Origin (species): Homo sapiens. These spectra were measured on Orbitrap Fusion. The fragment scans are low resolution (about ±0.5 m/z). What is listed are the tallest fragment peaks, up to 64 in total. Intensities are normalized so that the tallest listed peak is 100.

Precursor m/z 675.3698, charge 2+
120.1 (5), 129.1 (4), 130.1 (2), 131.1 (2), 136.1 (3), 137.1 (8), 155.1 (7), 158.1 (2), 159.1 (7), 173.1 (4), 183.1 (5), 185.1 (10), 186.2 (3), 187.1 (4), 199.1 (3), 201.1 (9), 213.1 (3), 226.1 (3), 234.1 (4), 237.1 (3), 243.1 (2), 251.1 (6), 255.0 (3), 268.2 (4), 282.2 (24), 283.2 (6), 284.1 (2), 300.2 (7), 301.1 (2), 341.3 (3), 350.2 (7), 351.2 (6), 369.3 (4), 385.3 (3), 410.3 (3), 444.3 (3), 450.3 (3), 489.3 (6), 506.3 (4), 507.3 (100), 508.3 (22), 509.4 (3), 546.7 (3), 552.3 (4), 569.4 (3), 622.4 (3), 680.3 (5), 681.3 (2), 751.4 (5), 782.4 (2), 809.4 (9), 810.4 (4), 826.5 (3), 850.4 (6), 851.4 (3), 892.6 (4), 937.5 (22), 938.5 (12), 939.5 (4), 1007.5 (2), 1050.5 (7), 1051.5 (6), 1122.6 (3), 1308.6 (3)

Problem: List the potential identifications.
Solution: LSVISVEDPPQR(+10) (99%)

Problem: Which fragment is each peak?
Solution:
507.3 y4
282.2 b3-H2O
508.3 y4 M+1
937.5 y8
938.5 y8 M+1
185.1 y1
201.1 b2
1050.5 y9
300.2 b3
489.3 y4-H2O
850.4 y7
183.1 b2-H2O
751.4 y6
173.1 a2
385.3 a4
410.3 y3
851.4 y7 M+1
622.4 y5

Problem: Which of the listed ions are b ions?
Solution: b2 and b3.

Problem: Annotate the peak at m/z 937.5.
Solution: m/z 937.5 is due to y8, that is, the last 8 residues (SVEDPPQR), charge 1+.

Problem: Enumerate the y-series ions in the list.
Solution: y1, y3, y4, y5, y6, y7, y8 and y9.

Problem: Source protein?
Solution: Electron transfer flavoprotein subunit beta (ETFB, P38117), residues 222 to 233.